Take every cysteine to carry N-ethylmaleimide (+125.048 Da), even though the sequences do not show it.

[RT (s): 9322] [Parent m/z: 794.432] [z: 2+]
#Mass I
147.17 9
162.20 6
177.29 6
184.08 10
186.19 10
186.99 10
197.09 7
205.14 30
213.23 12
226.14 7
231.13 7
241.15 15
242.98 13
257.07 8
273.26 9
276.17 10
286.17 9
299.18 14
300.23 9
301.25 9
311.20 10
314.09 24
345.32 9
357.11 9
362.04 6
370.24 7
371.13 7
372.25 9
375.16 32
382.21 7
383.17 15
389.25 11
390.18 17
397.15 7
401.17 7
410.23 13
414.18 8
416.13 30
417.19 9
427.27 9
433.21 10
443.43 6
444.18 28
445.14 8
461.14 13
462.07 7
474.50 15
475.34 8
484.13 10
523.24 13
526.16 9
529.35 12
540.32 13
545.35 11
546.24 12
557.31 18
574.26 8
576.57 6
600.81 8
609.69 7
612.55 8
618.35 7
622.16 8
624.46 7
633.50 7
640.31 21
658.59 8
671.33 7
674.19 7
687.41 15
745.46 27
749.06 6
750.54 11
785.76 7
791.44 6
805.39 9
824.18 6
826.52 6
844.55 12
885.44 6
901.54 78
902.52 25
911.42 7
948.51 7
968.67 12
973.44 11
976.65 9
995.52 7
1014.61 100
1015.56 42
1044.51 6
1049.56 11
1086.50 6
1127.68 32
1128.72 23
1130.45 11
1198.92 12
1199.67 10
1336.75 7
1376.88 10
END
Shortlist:
#1 FGANAILGVSLAVCK, probability 0.99
Modified residues: only the fixed ones
Monoisotopic mass: 1586.8490 Da
Share of listed intensity explained: 47%
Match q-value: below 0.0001
Neutral mass: 1586.849 Da
Residues the ladder does not order: F1-G2, A12-V13
Annotated peaks: y1 +K = 147.17, y2 +C = 375.16, y4 +AV = 545.35, y5 +L = 658.59, y6 +S = 745.46, y7 +V = 844.55, y8 +G = 901.54, y9 +L = 1014.61, y10 +I = 1127.68, b2 +FG = 205.14, b3 +A = 276.17, b4 +N = 390.18, b5 +A = 461.14, b6 +I = 574.26, b7 +L = 687.41, y2-H2O = 357.11, y5-H2O = 640.31, b4-H2O = 372.25, b5-NH3 = 444.18, b6-NH3 = 557.31, a5 = 433.21, a6 = 546.24, b5-NH3 13C = 445.14, y8 13C = 902.52, y9 13C = 1015.56, y10 13C = 1128.72

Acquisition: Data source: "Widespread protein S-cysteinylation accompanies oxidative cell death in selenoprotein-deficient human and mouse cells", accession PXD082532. Species listed for the study: Homo sapiens and Mus musculus. Recorded for this sample: extract: in-gel tryptic digest. Protein digestion was performed with trypsin. Precursors were fragmented using HCD; instrument: Orbitrap Fusion Lumos. MS2 resolution: low (0.5 m/z tolerance).